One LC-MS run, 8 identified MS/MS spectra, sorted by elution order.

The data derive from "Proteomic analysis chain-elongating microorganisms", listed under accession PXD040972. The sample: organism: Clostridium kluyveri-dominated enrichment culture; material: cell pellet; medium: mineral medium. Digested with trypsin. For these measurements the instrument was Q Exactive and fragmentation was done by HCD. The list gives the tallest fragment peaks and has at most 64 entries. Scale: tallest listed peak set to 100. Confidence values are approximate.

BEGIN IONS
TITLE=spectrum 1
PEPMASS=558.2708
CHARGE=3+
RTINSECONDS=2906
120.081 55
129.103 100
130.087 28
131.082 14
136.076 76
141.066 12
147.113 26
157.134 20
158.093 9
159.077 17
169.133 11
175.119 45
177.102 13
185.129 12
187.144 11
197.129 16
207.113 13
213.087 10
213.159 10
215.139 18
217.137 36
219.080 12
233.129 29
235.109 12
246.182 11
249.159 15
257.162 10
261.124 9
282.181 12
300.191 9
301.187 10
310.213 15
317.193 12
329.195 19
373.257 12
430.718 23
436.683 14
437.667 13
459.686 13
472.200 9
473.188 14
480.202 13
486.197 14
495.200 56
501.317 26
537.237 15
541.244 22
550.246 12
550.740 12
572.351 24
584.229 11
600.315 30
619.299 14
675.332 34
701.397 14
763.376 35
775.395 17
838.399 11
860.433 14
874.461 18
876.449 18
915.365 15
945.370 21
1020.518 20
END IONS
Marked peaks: y1 at 175.119, y3 at 373.257, y5 at 501.317, y6 at 572.351, y7 at 701.397, y10 at 1020.518, b2 at 159.077, y1-17 at 158.093, y2-17 at 257.162, b2-18 at 141.066, a2 at 131.082
Match: TGDEIHTSMEAGAVVR
Probability correct: 0.90
Modified residues: none
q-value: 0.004
Order taken from the database: T1-G2, D3-H6, T7-M9, G12-A13

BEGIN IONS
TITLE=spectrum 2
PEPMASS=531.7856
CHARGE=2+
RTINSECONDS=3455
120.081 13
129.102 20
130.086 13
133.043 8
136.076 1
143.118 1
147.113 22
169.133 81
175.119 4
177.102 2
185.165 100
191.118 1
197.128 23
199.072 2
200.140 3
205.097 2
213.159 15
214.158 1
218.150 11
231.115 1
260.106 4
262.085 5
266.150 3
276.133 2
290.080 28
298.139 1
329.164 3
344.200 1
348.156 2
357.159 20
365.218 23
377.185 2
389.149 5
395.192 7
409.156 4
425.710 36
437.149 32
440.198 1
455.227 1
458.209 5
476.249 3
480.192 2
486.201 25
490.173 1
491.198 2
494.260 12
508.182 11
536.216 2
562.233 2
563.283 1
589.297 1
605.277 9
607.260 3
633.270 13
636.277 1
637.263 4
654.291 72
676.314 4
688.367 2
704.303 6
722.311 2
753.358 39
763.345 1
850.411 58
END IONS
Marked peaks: y1 at 147.113, y2 at 218.150, y3 at 365.218, y4 at 494.260, y5 at 654.291, y6 at 753.358, y6^2 at 377.185, y7 at 850.411, y7^2 at 425.710, b2 at 213.159, y1-18 at 129.102, y1-17 at 130.086, y2-18 at 200.140, y4-18 at 476.249, y5-18 at 636.277, y5-17 at 637.263, a2 at 185.165, internal PV-28 at 169.133, internal PV at 197.128, internal VC[+57.0215] at 260.106, internal C[+57.0215]E-28 at 262.085, internal C[+57.0215]E at 290.080, internal EFA at 348.156, internal PVC[+57.0215] at 357.159, internal VC[+57.0215]E at 389.149, internal C[+57.0215]EF at 437.149, internal PVC[+57.0215]E at 486.201, internal C[+57.0215]EFA at 508.182, internal VC[+57.0215]EF at 536.216, internal PVC[+57.0215]EF at 633.270, internal PVC[+57.0215]EFA at 704.303, imm F at 120.081, imm C(cam) at 133.043
Match: VIPVC[+57.0215]EFAK
Probability correct: 0.99
Modified residues: carbamidomethylation on C5
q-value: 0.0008
Order taken from the database: V1-I2

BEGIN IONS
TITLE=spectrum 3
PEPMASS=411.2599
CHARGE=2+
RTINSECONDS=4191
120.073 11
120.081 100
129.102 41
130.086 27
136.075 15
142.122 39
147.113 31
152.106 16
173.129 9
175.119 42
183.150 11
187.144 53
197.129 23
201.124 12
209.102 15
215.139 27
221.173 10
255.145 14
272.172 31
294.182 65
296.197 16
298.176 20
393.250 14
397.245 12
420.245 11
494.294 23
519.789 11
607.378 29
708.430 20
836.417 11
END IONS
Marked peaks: y1 at 147.113, y2 at 294.182, y3 at 393.250, y4 at 494.294, y5 at 607.378, y6 at 708.430, b2 at 215.139, y1-18 at 129.102, y1-17 at 130.086, b2-18 at 197.129, a2 at 187.144, internal TV-28 at 173.129, internal TV at 201.124, imm F at 120.081
Match: LTLTVFK
Probability correct: 0.99
Modified residues: none
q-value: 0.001
Order taken from the database: none

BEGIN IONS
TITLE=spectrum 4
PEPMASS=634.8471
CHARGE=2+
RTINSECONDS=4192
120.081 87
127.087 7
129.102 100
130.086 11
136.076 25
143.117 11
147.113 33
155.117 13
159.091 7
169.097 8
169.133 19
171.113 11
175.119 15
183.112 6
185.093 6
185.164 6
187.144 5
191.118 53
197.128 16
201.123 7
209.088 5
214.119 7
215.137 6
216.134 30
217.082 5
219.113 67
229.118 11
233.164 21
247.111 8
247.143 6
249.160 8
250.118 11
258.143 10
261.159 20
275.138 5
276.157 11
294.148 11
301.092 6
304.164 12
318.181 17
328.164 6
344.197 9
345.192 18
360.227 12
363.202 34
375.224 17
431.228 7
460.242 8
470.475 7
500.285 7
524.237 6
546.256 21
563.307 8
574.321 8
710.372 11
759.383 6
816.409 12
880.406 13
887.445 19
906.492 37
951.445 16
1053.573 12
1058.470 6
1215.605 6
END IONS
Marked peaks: y1 at 147.113, y5 at 563.307, y6 at 710.372, y8 at 906.492, b2 at 216.134, b3 at 363.202, y1-18 at 129.102, y1-17 at 130.086, b3-18 at 345.192, internal FPV at 344.197, internal PVFS at 431.228, internal PVFSD at 546.256, imm F at 120.081
Match: SKFPVFSDITK
Probability correct: 0.99
Modified residues: none
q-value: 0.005
Order taken from the database: S1-K2, P4-V5, S7-T10

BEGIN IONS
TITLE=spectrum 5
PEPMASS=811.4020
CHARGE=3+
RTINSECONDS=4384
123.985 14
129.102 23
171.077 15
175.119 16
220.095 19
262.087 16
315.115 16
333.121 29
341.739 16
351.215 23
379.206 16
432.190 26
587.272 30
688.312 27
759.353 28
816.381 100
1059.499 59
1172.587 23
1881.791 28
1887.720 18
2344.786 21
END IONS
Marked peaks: y1 at 175.119, y5 at 587.272, y6 at 688.312, y7 at 759.353, y8 at 816.381, y11 at 1059.499, y12 at 1172.587, b2 at 262.087, b3 at 333.121, b3-18 at 315.115
Match: TC[+57.0215]ATLLVDKEEIGSVGATGMHSR
Probability correct: 0.90
Modified residues: carbamidomethylation on C2
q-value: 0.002
Order taken from the database: T1-C2, T4-E11, G13-V15, G19-S22

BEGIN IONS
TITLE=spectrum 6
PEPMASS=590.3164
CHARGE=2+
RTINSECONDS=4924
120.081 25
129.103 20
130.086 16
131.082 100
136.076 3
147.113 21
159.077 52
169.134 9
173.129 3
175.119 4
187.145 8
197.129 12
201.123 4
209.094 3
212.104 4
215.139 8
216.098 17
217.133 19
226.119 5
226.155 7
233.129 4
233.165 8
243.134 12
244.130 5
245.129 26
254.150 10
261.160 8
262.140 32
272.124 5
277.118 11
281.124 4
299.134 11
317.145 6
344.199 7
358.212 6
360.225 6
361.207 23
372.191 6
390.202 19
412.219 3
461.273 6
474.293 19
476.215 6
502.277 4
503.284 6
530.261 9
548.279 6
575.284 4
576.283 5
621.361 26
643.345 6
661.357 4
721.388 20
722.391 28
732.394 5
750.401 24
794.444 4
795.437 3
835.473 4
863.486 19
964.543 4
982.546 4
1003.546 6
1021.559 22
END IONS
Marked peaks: y1 at 147.113, y2 at 262.140, y3 at 361.207, y4 at 474.293, y5 at 621.361, y6 at 750.401, y7 at 863.486, y8 at 964.543, y9 at 1021.559, b2 at 159.077, b3 at 216.098, b4 at 317.145, y1-18 at 129.103, y1-17 at 130.086, y2-18 at 244.130, y6-18 at 732.394, y9-18 at 1003.546, y9-18^2 at 502.277, b4-18 at 299.134, b5-18 at 412.219, a2 at 131.082, internal TL-28 at 187.145, internal TL-18 at 197.129, internal TL at 215.139, internal FL-28 at 233.165, internal LE at 243.134, internal FL at 261.160, internal EF at 277.118, internal LEF-18 at 372.191, internal LEF at 390.202, internal LEFL at 503.284, imm F at 120.081
Match: SAGTLEFLVDK
Probability correct: 0.99
Modified residues: none
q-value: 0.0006
Order taken from the database: S1-A2

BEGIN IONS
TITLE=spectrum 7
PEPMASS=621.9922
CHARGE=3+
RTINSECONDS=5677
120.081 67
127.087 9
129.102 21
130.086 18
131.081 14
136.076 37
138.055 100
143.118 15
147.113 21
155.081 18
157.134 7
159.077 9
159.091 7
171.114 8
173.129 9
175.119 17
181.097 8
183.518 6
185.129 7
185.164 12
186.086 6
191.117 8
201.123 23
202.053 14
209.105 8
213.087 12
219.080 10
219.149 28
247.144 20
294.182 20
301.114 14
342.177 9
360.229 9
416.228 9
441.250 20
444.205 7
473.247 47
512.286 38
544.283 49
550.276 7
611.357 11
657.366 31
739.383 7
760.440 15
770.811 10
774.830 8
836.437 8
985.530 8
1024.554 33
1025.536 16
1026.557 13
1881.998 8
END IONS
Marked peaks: y1 at 175.119, y4 at 416.228, y5 at 473.247, y6 at 544.283, y7 at 657.366, b2 at 247.144, b3 at 360.229, y3-17 at 342.177, a2 at 219.149, internal AGG at 186.086, imm F at 120.081
Match: VFIMTASEGTGIIAGGPSR
Probability correct: 0.90
Modified residues: none
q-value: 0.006
Order taken from the database: V1-F2, M4-I12, G16-S18

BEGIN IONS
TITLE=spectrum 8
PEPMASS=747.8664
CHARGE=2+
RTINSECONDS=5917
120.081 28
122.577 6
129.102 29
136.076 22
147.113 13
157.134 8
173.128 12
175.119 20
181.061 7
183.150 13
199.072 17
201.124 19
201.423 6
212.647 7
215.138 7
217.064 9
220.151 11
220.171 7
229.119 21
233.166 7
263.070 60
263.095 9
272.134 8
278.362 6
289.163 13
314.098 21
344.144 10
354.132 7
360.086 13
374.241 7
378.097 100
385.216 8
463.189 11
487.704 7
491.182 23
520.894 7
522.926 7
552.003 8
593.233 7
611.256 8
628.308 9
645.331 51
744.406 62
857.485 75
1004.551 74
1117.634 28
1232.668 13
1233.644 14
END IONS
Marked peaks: y1 at 175.119, y2 at 289.163, y5 at 645.331, y6 at 744.406, y7 at 857.485, y8 at 1004.551, y9 at 1117.634, y10 at 1232.668, b2 at 263.070, b3 at 378.097, b4 at 491.182, y2-17 at 272.134, y5-17 at 628.308, b2-64 at 199.072, b3-64 at 314.098, b3-18 at 360.086, a4 at 463.189, internal DL-28 at 201.124, internal DL at 229.119, internal DDL at 344.144, imm F at 120.081
Match: M[+15.9949]DDLFLVNEINR
Probability correct: 0.99
Modified residues: oxidation on M1
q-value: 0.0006
Order taken from the database: M1-D2, N8-I10